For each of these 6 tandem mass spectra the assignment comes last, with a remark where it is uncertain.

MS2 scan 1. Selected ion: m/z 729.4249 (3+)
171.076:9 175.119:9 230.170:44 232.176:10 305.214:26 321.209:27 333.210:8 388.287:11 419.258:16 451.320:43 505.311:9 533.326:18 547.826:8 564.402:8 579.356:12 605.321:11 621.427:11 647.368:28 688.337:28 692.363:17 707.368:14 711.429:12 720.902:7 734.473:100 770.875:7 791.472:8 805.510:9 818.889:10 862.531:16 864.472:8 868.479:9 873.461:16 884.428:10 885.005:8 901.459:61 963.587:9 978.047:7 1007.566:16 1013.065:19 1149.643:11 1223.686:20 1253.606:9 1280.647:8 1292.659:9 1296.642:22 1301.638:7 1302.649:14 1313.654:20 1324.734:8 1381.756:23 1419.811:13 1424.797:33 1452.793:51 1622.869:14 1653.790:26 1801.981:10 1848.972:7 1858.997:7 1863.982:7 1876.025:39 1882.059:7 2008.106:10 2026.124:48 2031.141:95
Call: [TMTpro]-NGEK[TMTpro]GETGAP[Oxidation]GLK[TMTpro] - highly likely, 90%
PTMs: a TMTpro tag on the N-terminus, a TMTpro tag on K4, oxidation on P10 and a TMTpro tag on K13; Chemical formula: C76[13C]21H163N19[15N]6O30; Backbone bonds with an ion: 11 of 12; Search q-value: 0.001; Order not shown by the fragments: G2-E3
Annotation: y4 (734.473); b9 (1452.793); y1 (451.320); a9 (1424.797); tag ion (305.214); b8 (1381.756); b6 (1223.686); b1 (419.258); y6 (862.531); b11 (1622.869); b3 (605.321); y3 (621.427); y9 (1149.643); y5 (805.510); b12++ (868.479); y7 (963.587); b7 (1324.734); y10++ (791.472); b5++ (547.826); y2 (564.402)

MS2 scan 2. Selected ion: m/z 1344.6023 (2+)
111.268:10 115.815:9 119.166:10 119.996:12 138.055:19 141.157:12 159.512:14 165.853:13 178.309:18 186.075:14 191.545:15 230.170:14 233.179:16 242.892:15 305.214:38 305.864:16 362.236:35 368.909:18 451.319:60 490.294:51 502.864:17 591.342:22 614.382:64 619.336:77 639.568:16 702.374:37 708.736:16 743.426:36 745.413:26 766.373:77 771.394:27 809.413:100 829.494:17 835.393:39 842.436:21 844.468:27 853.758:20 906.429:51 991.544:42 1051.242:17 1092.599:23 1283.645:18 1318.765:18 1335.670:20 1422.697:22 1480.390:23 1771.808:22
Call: [+304.2071]-GQEM[+15.9949]C[+45.9877]ADYSENTFTEYK[+304.2071] with an M+2 precursor - highly likely, 90%
Annotation: b3 (619.336); b4 (766.373); y2 (614.382); y1 (451.319); b2 (490.294); y5 (991.544); tag ion (305.214); b4-CH4SO (702.374); y3 (743.426); b1 (362.236); y4 (844.468); y6 (1092.599); a3 (591.342); y12 (1771.808); y9 (1422.697); y8 (1335.670)

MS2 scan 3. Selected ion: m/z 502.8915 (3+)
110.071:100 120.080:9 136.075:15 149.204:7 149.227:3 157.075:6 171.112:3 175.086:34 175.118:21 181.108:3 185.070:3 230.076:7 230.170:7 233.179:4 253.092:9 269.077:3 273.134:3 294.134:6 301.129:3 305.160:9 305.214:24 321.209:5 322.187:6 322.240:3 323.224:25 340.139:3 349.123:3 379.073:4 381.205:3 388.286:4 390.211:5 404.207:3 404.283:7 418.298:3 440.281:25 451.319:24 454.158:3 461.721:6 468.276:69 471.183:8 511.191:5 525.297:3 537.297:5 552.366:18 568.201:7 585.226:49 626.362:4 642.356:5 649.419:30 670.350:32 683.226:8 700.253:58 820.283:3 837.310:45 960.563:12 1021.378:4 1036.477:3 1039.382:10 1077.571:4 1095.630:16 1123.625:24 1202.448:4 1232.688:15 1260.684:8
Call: [+304.2071]-YW[+15.9949]HDNC[+45.9877]FR - about even, 40%; else something unlisted - about even, 60%
Annotation: imm. H (110.071); b1 (468.276); y5 (700.253); y4 (585.226); y6 (837.310); b2 (670.350); a1 (440.281); tag ion (305.214); y1 (175.118); imm. Y (136.075); y7 (1039.382); y2-NH3 (305.160); imm. F (120.080); int HD (253.092); y3 (471.183); y5-NH3 (683.226); int DN (230.076); y4-NH3 (568.201); b4++ (461.721); y2 (322.187); y7-H2O++ (511.191); a2 (642.356); y7-H2O (1021.378); int DNC[+45.9877] (379.073); y6-NH3 (820.283); int W[+15.9949]H (340.139); b3++ (404.207); b5 (1036.477); y3-NH3 (454.158)

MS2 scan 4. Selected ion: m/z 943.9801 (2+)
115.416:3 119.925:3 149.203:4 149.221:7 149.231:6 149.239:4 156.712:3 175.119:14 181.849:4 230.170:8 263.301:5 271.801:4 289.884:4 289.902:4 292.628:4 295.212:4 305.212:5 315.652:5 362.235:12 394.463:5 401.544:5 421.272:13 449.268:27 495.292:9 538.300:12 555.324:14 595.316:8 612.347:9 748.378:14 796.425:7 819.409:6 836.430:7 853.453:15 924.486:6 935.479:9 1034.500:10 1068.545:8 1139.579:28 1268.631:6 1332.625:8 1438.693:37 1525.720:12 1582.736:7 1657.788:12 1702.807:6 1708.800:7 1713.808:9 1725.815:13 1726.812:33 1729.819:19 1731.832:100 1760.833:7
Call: [TMTpro]-GSP[Oxidation]GEAGSAGP[Oxidation]AGPP[Oxidation]GLR - more likely than not, 70%; else something unlisted - less likely, 30%
Annotation: y16 (1438.693); y13 (1139.579); b2 (449.268); y9 (853.453); y5 (555.324); b5 (748.378); y1 (175.119); a2 (421.272); y5-NH3 (538.300); b1 (362.235); y17 (1525.720); b9 (1034.500); precursor-NH3++ (935.479); y6 (612.347); b13 (1332.625); y12 (1068.545); y6-NH3 (595.316); y9-NH3 (836.430); y8 (796.425); y14 (1268.631); y10 (924.486); b6 (819.409); tag ion (305.212)

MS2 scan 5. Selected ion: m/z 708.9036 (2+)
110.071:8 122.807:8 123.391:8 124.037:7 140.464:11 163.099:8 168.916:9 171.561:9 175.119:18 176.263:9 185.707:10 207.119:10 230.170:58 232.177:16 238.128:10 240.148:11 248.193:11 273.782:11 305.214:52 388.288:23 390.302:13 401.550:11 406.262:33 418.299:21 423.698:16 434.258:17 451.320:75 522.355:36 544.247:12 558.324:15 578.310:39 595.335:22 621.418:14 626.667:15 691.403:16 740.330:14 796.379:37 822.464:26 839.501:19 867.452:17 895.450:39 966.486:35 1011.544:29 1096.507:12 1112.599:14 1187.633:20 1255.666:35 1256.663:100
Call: [TMTpro]-TGDW[Dioxidation]VAK[TMTpro] - highly likely, 90%
PTMs: a TMTpro tag on the N-terminus, dioxidation on W4 and a TMTpro tag on K7; Chemical formula: C51[13C]14H103N11[15N]4O19; Backbone bonds with an ion: 5 of 6; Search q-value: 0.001; Order not shown by the fragments: G2-D3
Annotation: y1 (451.320); tag ion (305.214); b3 (578.310); b5 (895.450); b4 (796.379); y2 (522.355); b6 (966.486); b1 (406.262); y6 (1011.544); y4-NH3 (822.464); y4 (839.501); a5 (867.452); y3 (621.418)

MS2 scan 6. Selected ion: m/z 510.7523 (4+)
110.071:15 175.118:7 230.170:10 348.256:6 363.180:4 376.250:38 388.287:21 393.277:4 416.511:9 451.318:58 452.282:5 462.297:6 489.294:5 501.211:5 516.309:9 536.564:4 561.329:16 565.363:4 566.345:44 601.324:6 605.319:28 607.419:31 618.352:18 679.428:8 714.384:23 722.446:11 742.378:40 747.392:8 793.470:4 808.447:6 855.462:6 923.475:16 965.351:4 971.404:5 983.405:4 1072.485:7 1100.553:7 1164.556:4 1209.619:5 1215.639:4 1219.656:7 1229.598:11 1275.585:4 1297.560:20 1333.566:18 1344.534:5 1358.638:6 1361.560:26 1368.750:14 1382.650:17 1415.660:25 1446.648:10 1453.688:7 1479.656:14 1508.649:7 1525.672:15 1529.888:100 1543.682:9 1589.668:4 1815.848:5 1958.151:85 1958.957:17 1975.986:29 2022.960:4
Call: [TMTpro]-ANAGEESVM[Oxidation]NLDK[TMTpro], carrying a calcium ion in place of two protons (+37.947 Da) at an undetermined site - highly likely, 90%
Annotation: y1 (451.318); y2 (566.345); b1 (376.250); b10 (1361.560); y10-CH4SO (1415.660); b10-CH4SO (1297.560); b4 (618.352); a10 (1333.566); y5-NH3 (923.475); b3 (561.329); b12-CH4SO (1525.672); y10 (1479.656); y8-CH4SO (1229.598); y3 (679.428); b5 (747.392); b4-NH3 (601.324); a1 (348.256); a2 (462.297); y9-CH4SO (1358.638); b10-NH3 (1344.534); y4 (793.470); b12 (1589.668); b7-H2O (983.405); y8-H2O (1275.585)

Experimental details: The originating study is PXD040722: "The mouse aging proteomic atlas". Taxonomy: Mus musculus. Protease used: trypsin. Acquisition instrument: Orbitrap Fusion Lumos.